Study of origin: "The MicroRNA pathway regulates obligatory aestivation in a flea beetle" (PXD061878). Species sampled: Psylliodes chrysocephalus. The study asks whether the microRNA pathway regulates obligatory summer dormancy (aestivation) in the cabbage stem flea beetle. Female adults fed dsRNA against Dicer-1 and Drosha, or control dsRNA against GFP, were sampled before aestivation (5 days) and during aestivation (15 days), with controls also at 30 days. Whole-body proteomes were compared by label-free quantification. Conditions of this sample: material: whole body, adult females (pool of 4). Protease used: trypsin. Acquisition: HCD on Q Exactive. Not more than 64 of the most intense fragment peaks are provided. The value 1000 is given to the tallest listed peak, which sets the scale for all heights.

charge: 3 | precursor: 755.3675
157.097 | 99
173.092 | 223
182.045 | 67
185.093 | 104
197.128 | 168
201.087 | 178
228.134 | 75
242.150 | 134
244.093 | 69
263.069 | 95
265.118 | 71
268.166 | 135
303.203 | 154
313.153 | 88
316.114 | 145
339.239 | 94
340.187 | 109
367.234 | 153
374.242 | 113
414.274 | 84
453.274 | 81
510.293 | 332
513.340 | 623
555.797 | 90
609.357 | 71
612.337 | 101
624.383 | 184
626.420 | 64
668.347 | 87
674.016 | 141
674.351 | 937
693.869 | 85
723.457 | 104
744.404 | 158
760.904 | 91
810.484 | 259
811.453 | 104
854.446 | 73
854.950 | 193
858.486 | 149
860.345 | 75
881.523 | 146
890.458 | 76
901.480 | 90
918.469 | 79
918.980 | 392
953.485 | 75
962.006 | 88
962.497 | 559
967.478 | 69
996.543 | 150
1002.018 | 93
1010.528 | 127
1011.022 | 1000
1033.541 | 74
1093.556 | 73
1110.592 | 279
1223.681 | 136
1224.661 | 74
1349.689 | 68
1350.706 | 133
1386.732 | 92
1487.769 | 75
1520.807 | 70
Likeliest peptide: AEDM(+15.99)SNLTYLNDASVLHNLK (prob. 99%)
Chemical formula: C96H154N26O35S | Calculated monoisotopic mass: 2263.0791 Da | Precursor error: +0.7 ppm | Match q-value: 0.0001 | Source protein: Myosin heavy chain, muscle (PSYICH_LOCUS1747, A0A9P0CBR1) | Residues: 89-108 | Taxon: Psylliodes chrysocephalus | Observed mass: 2263.081 Da
Peak labels: a2 at 173.092, b2 at 201.087, b3 at 316.114, y3 at 374.242, y10^2+ at 555.797, y11^2+ at 612.337, y5 at 624.383, y12^2+ at 693.869, y6 at 723.457, y13^2+ at 744.404, y7 at 810.484, b8-H2O at 860.345, y8 at 881.523, y16^2+ at 901.480, y9 at 996.543, y10-NH3 at 1093.556, y10 at 1110.592, y11 at 1223.681, y12 at 1386.732, y13 at 1487.769